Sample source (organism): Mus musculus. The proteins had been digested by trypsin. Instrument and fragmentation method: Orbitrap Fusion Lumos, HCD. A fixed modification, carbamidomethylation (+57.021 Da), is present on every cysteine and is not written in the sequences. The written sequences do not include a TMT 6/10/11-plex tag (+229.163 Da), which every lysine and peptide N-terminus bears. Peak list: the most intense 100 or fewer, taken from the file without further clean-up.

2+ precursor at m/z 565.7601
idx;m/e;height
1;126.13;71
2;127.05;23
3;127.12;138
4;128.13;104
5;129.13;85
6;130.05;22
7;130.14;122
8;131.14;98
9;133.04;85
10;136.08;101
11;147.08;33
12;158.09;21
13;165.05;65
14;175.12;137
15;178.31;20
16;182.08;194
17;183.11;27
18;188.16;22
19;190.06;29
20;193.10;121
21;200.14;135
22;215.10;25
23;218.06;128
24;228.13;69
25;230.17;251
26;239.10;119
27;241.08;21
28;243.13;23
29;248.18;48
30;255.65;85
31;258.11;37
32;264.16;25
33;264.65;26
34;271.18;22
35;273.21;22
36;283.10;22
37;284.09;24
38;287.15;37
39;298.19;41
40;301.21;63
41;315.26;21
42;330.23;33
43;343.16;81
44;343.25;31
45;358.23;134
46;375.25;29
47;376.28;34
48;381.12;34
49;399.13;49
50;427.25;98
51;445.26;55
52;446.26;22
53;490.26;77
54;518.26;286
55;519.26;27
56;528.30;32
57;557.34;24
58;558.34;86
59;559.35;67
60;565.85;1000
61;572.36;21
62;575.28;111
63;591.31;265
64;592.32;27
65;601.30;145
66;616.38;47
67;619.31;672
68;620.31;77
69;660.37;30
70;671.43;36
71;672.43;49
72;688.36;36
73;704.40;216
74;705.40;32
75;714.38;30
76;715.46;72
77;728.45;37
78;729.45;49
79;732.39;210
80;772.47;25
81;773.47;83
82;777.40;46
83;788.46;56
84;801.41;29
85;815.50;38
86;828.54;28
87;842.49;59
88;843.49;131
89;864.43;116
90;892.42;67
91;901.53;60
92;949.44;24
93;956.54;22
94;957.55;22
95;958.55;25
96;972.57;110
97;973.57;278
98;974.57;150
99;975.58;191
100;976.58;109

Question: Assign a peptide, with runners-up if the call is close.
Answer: AGCTLCGY
Match probability: 0.99

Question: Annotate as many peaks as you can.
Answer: reporter ion at 126.13; reporter ion at 127.12; reporter ion at 128.13; reporter ion at 129.13; reporter ion at 130.14; reporter ion at 131.14; Imm-C(cam) at 133.04; Imm-Y at 136.08; y1 at 182.08; intact tag at 230.17; y2 at 239.10; a1 at 273.21; b1 at 301.21; a2 at 330.23; b2 at 358.23; y3-H2O at 381.12; y3 at 399.13; a3 at 490.26; b3 at 518.26; b3 isotope at 519.26; a4 at 591.31; a4 isotope at 592.32; b4-H2O at 601.30; b4 at 619.31; b4 isotope at 620.31; a5 at 704.40; a5 isotope at 705.40; b5-H2O at 714.38; b5 at 732.39; a6 at 864.43; b6 at 892.42; b7 at 949.44

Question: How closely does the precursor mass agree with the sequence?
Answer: Taking 565.7622 as the calculated m/z, the error equals -3.8 ppm.

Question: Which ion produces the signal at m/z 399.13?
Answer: m/z 399.13: y3, the last 3 residues (CGY), charge 1+.

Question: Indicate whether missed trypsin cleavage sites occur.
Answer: No site was missed.